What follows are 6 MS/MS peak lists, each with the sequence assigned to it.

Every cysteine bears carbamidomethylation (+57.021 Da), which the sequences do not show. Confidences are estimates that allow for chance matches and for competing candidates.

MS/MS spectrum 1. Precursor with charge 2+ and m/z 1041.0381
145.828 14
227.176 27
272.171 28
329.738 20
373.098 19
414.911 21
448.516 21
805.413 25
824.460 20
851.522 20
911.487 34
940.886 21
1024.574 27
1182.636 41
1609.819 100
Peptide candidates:
1. ILMNPSQDSALSGPLADVPR: very likely
PTMs: none; Mass error: -0.3 ppm; Backbone bonds with an ion: 7 of 19; Source protein: Vam6/Vps39-like protein (LOC113496082, A0A7E5VRT2); Observed mass: 2080.062 Da
Peak annotations: 272.171 y2, 824.460 y8, 911.487 y9, 1024.574 y10, 1182.636 y12, 1609.819 y16, 805.413 y16^2+, 227.176 b2

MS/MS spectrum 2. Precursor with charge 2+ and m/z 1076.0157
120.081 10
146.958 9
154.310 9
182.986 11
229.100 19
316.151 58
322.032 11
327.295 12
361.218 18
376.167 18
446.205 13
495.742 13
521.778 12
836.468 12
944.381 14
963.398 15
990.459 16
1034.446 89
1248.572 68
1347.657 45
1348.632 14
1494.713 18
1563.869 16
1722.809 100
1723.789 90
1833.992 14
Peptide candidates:
1. SDLIPMFVTLAEDDQDSVR: very likely
PTMs: none; Mass error: -1.5 ppm; Backbone bonds with an ion: 8 of 18; Source protein: Protein phosphatase PP2A regulatory subunit A (LOC113494680, A0A7E5VKT5); Observed mass: 2150.017 Da
Peak annotations: 361.218 y3, 963.398 y8, 1034.446 y9, 1248.572 y11, 1347.657 y12, 1494.713 y13, 1722.809 y15, 316.151 b3, 229.100 internal PM, 120.081 imm F

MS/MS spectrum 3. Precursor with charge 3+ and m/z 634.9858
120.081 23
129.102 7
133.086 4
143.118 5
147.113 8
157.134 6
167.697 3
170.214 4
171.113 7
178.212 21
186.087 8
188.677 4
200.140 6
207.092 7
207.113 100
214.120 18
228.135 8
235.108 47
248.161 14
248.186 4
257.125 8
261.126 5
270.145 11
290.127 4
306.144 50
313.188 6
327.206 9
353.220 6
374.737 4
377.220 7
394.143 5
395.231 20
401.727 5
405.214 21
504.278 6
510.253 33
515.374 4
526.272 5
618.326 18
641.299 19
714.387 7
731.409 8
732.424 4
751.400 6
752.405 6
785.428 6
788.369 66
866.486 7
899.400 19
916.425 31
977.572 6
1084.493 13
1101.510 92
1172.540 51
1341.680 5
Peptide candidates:
1. SFAVVNLAGQQFMDFTK: near certain
PTMs: none; Mass error: +0.5 ppm; Backbone bonds with an ion: 14 of 16; Source protein: Epimerase family protein SDR39U1 isoform X1 (LOC113496065, A0A7E5VRH2); Observed mass: 1901.936 Da
Peak annotations: 147.113 y1, 248.161 y2, 395.231 y3, 510.253 y4, 641.299 y5, 788.369 y6, 916.425 y7, 1101.510 y9, 1172.540 y10, 235.108 b2, 306.144 b3, 405.214 b4, 504.278 b5, 618.326 b6, 731.409 b7, 129.102 y1-H2O, 377.220 y3-H2O, 899.400 y7-NH3, 714.387 b7-NH3, 785.428 b8-NH3, 207.113 a2, 143.118 internal AV-CO, 171.113 internal AV, 186.087 internal GQ, 200.140 internal NL-CO, 214.120 internal VN, 228.135 internal NL, 257.125 internal QQ, 313.188 internal VVN, 327.206 internal VNL, 394.143 internal FMD, 120.081 imm F

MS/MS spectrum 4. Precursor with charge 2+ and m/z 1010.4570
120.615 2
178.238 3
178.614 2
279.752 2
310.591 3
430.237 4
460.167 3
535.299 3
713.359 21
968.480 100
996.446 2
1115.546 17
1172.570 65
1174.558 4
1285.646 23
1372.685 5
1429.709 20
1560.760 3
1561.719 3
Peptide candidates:
1. GDTGEMGSIGFPGTPGETGPR: very likely
PTMs: none; Mass error: -0.5 ppm; Backbone bonds with an ion: 9 of 20; Source protein: Collagen alpha-1(IV) chain (LOC113501210, A0A7E5WBL6); Observed mass: 2018.899 Da
Peak annotations: 430.237 y4, 713.359 y7, 968.480 y10, 1115.546 y11, 1172.570 y12, 1285.646 y13, 1372.685 y14, 1429.709 y15, 1560.760 y16, 460.167 b5

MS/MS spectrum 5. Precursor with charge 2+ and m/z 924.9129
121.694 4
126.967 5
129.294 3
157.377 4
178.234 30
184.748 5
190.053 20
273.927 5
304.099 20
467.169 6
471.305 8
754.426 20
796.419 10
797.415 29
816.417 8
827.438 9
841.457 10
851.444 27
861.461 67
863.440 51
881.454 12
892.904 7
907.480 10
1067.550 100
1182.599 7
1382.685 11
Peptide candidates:
1. [Acetyl]-M[Oxidation]NYNSNPESPADRPAK: very likely
PTMs: acetylation on the N-terminus and oxidation on M1; Mass error: +0.2 ppm; Backbone bonds with an ion: 7 of 15; Source protein: Plasmolipin-like (LOC113501480, A0A7E5WCK0); Observed mass: 1847.811 Da
Peak annotations: 471.305 y4, 754.426 y7, 841.457 y8, 1067.550 y10, 1382.685 y13, 190.053 b1, 304.099 b2, 467.169 b3

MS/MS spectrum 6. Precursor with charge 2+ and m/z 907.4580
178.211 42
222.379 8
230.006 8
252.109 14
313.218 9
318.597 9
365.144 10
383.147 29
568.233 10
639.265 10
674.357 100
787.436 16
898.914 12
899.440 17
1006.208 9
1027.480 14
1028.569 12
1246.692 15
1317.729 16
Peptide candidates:
1. MNHNAAFLQLPMGLEK: very likely
PTMs: none; Mass error: -0.0 ppm; Backbone bonds with an ion: 7 of 15; Source protein: Elongation factor G, mitochondrial (LOC113501033, A0A7E5WAX9); Observed mass: 1812.901 Da
Peak annotations: 674.357 y6, 787.436 y7, 1028.569 y9, 1246.692 y11, 1317.729 y12, 383.147 b3, 568.233 b5, 639.265 b6, 1027.480 b9, 365.144 b3-H2O, 252.109 internal NH

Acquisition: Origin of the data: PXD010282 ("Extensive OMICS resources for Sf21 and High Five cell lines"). Species in the dataset: Spodoptera frugiperda and Trichoplusia ni. The protein sample was treated with trypsin for digestion. Peaks come from MaxQuant's processed lists, in which most multiply charged fragments are given as 1+.